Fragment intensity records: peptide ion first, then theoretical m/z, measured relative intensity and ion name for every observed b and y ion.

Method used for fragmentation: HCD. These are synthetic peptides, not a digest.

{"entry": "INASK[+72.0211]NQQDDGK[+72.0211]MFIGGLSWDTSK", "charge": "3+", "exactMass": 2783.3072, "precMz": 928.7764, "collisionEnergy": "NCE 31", "mz_values": [147.11, 228.13, 234.14, 299.17, 335.19, 386.20, 447.22, 450.22, 475.73, 622.28, 636.30, 700.36, 722.34, 723.33, 799.90, 828.42, 893.44, 946.45, 950.46, 1031.50, 1042.98, 1063.54, 1071.51, 1075.02, 1100.00, 1186.53, 1210.61, 1243.58, 1319.61, 1341.65, 1721.78, 1834.86], "intensity_values": [46, 40, 22, 13, 18, 3, 4, 36, 3, 44, 26, 2, 13, 45, 6, 6, 26, 2, 100, 11, 2, 29, 8, 5, 7, 6, 24, 11, 2, 14, 3, 12], "ann": ["y1", "b2", "y2", "b3", "y3", "b4", "y8²⁺", "y4", "y9²⁺", "b11²⁺", "y5", "b6", "b12²⁺", "y6", "y14²⁺", "b7", "y8", "b16²⁺", "y9", "b18²⁺", "y18²⁺", "y10", "b9", "b19²⁺", "y19²⁺", "b10", "y11", "y21²⁺", "b23²⁺", "y12", "b14", "b15"]}

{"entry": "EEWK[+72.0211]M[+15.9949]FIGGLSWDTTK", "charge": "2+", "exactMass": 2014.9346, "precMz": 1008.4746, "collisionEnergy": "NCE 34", "mz_values": [147.11, 248.16, 259.09, 349.21, 464.24, 645.29, 650.31, 737.35, 850.43, 907.45, 964.47, 1077.56, 1224.63, 1371.66, 1571.78], "intensity_values": [16, 8, 17, 21, 29, 9, 19, 33, 5, 15, 100, 33, 33, 17, 6], "ann": ["y1", "y2", "b2", "y3", "y4", "b4", "y5", "y6", "y7", "y8", "y9", "y10", "y11", "y12", "y13"]}

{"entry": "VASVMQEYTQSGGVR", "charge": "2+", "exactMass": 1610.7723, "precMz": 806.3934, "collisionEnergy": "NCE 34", "mz_values": [171.11, 175.12, 258.14, 488.25, 704.37, 745.35, 867.43, 996.47, 1124.53, 1255.57], "intensity_values": [9, 100, 23, 17, 7, 9, 11, 8, 16, 17], "ann": ["b2", "y1", "b3", "b5", "y7", "b7", "y8", "y9", "y10", "y11"]}

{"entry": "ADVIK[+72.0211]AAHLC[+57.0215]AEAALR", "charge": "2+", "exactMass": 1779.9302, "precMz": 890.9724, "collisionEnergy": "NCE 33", "mz_values": [175.12, 187.07, 286.14, 288.20, 359.24, 399.22, 430.28, 559.32, 599.34, 630.36, 670.38, 741.41, 878.47, 991.56, 1422.70], "intensity_values": [33, 9, 100, 5, 4, 26, 32, 8, 22, 11, 16, 10, 20, 11, 6], "ann": ["y1", "b2", "b3", "y2", "y3", "b4", "y4", "y5", "b5", "y6", "b6", "b7", "b8", "b9", "b13"]}

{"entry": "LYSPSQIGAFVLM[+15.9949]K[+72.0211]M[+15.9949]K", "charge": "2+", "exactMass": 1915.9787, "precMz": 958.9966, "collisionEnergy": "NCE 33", "mz_values": [147.11, 277.15, 294.15, 364.19, 461.24, 494.26, 641.30, 676.33, 754.38, 777.41, 812.43, 853.45, 1000.52, 1071.56, 1128.58, 1241.66], "intensity_values": [36, 62, 29, 30, 53, 37, 35, 12, 42, 21, 7, 23, 16, 19, 100, 37], "ann": ["y1", "b2", "y2", "b3", "b4", "y3", "y4", "b6", "y5", "y13²⁺", "b14²⁺", "y6", "y7", "y8", "y9", "y10"]}

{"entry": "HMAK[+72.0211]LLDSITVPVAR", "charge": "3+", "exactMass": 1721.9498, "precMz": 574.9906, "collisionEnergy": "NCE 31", "mz_values": [175.12, 221.64, 246.16, 269.11, 270.63, 327.18, 340.14, 345.22, 378.24, 383.72, 441.23, 442.28, 484.75, 540.26, 541.35, 591.81, 592.36, 642.39, 653.34, 755.48, 766.43, 842.51, 881.45, 957.54, 968.49, 1070.62, 1081.57, 1182.62], "intensity_values": [54, 18, 2, 9, 9, 15, 9, 7, 2, 7, 5, 97, 10, 22, 29, 5, 2, 100, 43, 12, 24, 6, 25, 8, 15, 1, 1, 3], "ann": ["y1", "y4²⁺", "y2", "b2", "b4²⁺", "b5²⁺", "b3", "y3", "y7²⁺", "b6²⁺", "b7²⁺", "y4", "b8²⁺", "b4", "y5", "b10²⁺", "y11²⁺", "y6", "b5", "y7", "b6", "y8", "b7", "y9", "b8", "y10", "b9", "b10"]}

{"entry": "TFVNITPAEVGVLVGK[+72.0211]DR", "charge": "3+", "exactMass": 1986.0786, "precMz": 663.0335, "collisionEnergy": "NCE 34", "mz_values": [175.12, 249.12, 290.15, 323.68, 348.19, 380.22, 462.23, 490.26, 547.28, 575.32, 646.35, 656.37, 676.37, 706.89, 759.44, 844.46, 858.50, 915.53, 973.50, 1014.59, 1072.57, 1129.59, 1143.64, 1214.67, 1228.66, 1311.73, 1412.77], "intensity_values": [16, 24, 5, 3, 5, 1, 8, 10, 100, 13, 79, 1, 13, 1, 52, 4, 12, 42, 14, 8, 1, 11, 3, 2, 2, 9, 1], "ann": ["y1", "b2", "y2", "y5²⁺", "b3", "y6²⁺", "b4", "y3", "y4", "b5", "y5", "y12²⁺", "b6", "y13²⁺", "y6", "b8", "y7", "y8", "b9", "y9", "b10", "b11", "y10", "y11", "b12", "y12", "y13"]}

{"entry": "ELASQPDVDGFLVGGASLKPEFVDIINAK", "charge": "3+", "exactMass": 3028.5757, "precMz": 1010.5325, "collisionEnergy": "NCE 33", "mz_values": [147.11, 218.15, 243.13, 314.17, 332.19, 401.20, 445.28, 529.26, 558.36, 573.31, 637.36, 673.39, 737.42, 772.46, 772.94, 801.45, 829.96, 840.41, 879.49, 919.52, 936.04, 1009.57, 1038.08, 1048.57, 1095.59, 1145.13, 1145.62, 1179.10, 1202.64, 1251.17, 1272.61, 1273.72, 1315.20, 1358.71, 1386.80, 1394.23, 1473.83, 1544.87, 1601.89, 1658.91, 1757.98, 1871.06], "intensity_values": [8, 13, 68, 31, 39, 9, 23, 9, 24, 1, 3, 13, 1, 5, 1, 3, 12, 1, 8, 9, 10, 3, 20, 3, 13, 7, 100, 3, 6, 53, 1, 19, 2, 5, 7, 1, 12, 4, 9, 43, 14, 5], "ann": ["y1", "y2", "b2", "b3", "y3", "b4", "y4", "b5", "y5", "y10²⁺", "y11²⁺", "y6", "y13²⁺", "y7", "y14²⁺", "y15²⁺", "y16²⁺", "b8", "y17²⁺", "y8", "y18²⁺", "y19²⁺", "y20²⁺", "y9", "y21²⁺", "y22²⁺", "y10", "b23²⁺", "y23²⁺", "y24²⁺", "b12", "y11", "y25²⁺", "y26²⁺", "y12", "y27²⁺", "y13", "y14", "y15", "y16", "y17", "y18"]}

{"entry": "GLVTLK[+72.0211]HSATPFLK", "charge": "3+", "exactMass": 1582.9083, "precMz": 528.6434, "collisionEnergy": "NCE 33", "mz_values": [147.11, 171.11, 260.20, 270.18, 371.23, 407.27, 450.75, 504.32, 550.81, 605.37, 607.35, 657.87, 662.87, 676.40, 707.41, 719.41, 763.43, 900.49, 1100.61, 1213.69], "intensity_values": [75, 89, 40, 13, 7, 5, 34, 75, 58, 21, 41, 98, 9, 19, 59, 4, 79, 100, 30, 8], "ann": ["y1", "b2", "y2", "b3", "b4", "y3", "y8²⁺", "y4", "y9²⁺", "y5", "y10²⁺", "y11²⁺", "b12²⁺", "y6", "y12²⁺", "b13²⁺", "y7", "y8", "y9", "y10"]}